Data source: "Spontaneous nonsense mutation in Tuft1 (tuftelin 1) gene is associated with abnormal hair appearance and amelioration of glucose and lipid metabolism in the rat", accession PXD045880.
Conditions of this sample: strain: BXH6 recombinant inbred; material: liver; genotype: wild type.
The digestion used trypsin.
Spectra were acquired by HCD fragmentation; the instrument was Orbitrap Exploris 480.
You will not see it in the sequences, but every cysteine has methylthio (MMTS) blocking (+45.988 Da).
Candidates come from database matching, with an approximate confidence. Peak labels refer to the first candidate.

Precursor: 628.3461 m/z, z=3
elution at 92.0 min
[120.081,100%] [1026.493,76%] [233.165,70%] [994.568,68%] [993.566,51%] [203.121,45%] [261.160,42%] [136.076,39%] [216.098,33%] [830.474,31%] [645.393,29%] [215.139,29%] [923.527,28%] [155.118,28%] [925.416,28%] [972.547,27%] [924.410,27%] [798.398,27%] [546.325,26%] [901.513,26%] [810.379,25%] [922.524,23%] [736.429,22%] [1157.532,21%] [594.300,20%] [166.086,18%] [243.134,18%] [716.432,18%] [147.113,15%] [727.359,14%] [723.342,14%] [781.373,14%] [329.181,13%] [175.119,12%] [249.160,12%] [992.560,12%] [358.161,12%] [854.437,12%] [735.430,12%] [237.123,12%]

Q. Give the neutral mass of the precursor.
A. A neutral mass of 1882.016 Da follows from (m/z − 1.00728) × 3.

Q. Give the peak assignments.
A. y1 = 147.113 | y5 = 546.325 | y6 = 645.393 | y7 = 716.432 | y8 = 830.474 | y9 = 901.513 | y10 = 972.547 | b2 = 243.134 | b3 = 358.161 | b7 = 727.359 | b8 = 798.398 | b8-NH3 = 781.373 | a2 = 215.139 | int(VTQ) = 329.181

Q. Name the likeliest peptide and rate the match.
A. LEDIANAALAANAVTQVAK
How sure: 99%

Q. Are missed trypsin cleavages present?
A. Count: 0.

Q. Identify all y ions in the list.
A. y1, y5, y6, y7, y8, y9 and y10.

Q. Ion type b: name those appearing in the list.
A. b2, b3, b7 and b8.